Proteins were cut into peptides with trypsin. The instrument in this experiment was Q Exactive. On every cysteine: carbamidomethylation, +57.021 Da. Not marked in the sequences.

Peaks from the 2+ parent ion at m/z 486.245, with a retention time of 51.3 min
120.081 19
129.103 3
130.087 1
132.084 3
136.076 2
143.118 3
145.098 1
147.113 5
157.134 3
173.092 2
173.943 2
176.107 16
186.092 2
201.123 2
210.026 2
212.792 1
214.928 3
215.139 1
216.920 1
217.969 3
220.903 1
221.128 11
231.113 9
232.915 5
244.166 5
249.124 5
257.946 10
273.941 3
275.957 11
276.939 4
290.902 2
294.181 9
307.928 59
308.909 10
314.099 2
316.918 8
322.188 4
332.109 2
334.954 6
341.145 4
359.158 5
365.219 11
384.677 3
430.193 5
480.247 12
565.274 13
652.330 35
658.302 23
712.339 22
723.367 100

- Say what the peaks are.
  120.081 imm. F, 129.103 y1-18, 130.087 y1-17, 145.098 internal-TA-28, 147.113 y1, 173.092 internal-TA, 221.128 a2, 231.113 b2-18, 249.124 b2, 294.181 y2, 359.158 internal-ATAD, 365.219 y3, 480.247 y4, 652.330 y6, 723.367 y7

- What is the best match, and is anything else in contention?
  FTATADAFK (confident, 99%)

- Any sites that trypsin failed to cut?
  There are none.

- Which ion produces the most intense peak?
  The peak at m/z 723.367 is the ion y7, which here means the last 7 residues (ATADAFK), charge 1+.

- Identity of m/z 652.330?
  That's y6 at m/z 652.330, in other words the last 6 residues (TADAFK), charge 1+.

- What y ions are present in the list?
  y1, y2, y3, y4, y6 and y7.